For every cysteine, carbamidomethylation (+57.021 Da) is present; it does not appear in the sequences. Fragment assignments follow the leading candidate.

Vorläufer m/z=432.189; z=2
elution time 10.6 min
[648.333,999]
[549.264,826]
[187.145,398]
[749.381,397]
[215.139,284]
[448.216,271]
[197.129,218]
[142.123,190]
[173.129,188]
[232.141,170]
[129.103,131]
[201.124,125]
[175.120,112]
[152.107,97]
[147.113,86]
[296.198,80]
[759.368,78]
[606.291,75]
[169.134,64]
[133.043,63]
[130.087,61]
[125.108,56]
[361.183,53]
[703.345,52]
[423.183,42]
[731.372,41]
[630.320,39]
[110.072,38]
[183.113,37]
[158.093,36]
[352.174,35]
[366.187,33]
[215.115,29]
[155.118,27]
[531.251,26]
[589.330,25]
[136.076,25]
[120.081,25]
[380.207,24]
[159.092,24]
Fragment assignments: 147.11 y1; 606.29 y5; 703.35 y6; 352.17 y6^2; 129.10 y1-H2O; 130.09 y1-NH3; 133.04 a1; 423.18 prec-H2O^2; 159.09 immonium W
Putative IDs:
  CPSGWEK, probability 0.90
Matched intensity: 10%
Cleavages seen: 3 of 6
Source protein: Ladderlectin (eslec, A0AC58JG59)
Organism: Danio rerio
Neutral mass: 862.363 Da
Order not shown by the fragments: S3-E6

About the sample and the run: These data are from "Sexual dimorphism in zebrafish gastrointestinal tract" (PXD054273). Biological source: Danio rerio. Conditions of this sample: material: gastrointestinal tract. Peptides were produced with trypsin as the protease. Note that the data were acquired on Q Exactive HF with HCD fragmentation.